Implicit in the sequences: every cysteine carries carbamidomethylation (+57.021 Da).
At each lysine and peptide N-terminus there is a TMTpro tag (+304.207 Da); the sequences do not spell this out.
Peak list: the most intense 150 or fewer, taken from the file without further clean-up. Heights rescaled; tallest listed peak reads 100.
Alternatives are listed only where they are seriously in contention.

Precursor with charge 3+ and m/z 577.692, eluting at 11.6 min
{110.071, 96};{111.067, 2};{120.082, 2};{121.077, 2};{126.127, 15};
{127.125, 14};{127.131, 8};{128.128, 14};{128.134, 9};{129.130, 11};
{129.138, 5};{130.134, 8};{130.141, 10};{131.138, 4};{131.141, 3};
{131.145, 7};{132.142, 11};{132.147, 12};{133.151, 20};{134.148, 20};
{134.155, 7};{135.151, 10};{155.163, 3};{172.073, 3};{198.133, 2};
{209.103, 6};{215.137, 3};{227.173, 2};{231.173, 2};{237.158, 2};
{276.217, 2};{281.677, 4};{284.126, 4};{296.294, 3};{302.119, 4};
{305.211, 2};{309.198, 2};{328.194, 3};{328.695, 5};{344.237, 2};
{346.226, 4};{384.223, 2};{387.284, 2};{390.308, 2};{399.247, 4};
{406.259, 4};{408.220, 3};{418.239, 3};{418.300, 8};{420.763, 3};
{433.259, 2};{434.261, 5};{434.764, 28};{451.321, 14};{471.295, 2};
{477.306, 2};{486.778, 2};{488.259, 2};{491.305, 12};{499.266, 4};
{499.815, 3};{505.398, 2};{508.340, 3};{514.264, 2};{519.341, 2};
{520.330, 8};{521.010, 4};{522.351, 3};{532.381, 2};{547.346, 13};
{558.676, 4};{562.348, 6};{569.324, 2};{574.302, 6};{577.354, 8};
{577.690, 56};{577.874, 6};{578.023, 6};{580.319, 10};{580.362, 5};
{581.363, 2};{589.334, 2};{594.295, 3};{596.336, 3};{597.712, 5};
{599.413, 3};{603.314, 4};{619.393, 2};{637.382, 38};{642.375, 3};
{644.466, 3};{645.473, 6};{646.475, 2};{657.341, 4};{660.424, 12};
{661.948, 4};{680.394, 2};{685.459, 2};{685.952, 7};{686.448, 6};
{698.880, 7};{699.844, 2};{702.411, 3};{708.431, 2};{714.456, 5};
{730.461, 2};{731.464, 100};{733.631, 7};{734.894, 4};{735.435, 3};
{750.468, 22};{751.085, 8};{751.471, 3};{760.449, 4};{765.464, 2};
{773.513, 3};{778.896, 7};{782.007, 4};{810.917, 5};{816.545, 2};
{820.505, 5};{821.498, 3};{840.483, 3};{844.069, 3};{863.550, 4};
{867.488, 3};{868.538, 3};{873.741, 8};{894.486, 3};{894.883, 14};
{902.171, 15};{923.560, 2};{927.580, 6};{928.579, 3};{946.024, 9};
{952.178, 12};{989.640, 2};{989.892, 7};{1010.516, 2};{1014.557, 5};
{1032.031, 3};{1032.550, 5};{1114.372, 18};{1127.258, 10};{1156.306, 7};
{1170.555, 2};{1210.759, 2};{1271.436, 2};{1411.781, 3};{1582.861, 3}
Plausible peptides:
  ELLAHLLGEK, confident, 99%
Modified residues: only the fixed ones; Formula: C67[13C]14H137N15[15N]4O21; Calculated monoisotopic mass: 1730.0588 Da; Share of listed intensity explained: 58%; Cleavages seen: 9 of 9; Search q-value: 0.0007; Protein match: Glutathione S-transferase kappa 1 (GSTK1, Q9Y2Q3); Position in protein: 204-213; Organism: Homo sapiens; Precursor neutral mass: 1730.054 Da; Stretches of unproven order: none
Matched peaks:
  110.071 H immonium
  126.127 reporter
  127.125 reporter
  127.131 reporter
  128.128 reporter
  128.134 reporter
  129.130 reporter
  129.138 reporter
  130.134 reporter
  130.141 reporter
  131.138 reporter
  131.141 reporter
  131.145 reporter
  132.142 reporter
  132.147 reporter
  133.151 reporter
  134.148 reporter
  134.155 reporter
  135.151 reporter
  209.103 int(AH)
  227.173 int(LL)
  281.677 y2-H2O(2+)
  406.259 a1
  434.261 b1
  434.764 b5(2+)
  451.321 y1
  491.305 b6(2+)
  519.341 a2
  547.346 b2
  562.348 y2-H2O
  577.690 p(3+)
  578.023 p(3+)+i
  580.362 y2
  581.363 y2+i
  637.382 y3
  660.424 b3
  731.464 b4
  750.468 y4
  751.471 y4+i
  863.550 y5

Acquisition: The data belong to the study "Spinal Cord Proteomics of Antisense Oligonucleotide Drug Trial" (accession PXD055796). The biological source of the sample is Homo sapiens. Sample details: run type: fraction series; material: spinal cord tissue; extract: high-pH reversed-phase peptide fraction; fraction: 28. Proteins were digested with trypsin. Instrument: Orbitrap Astral; fragmentation: HCD.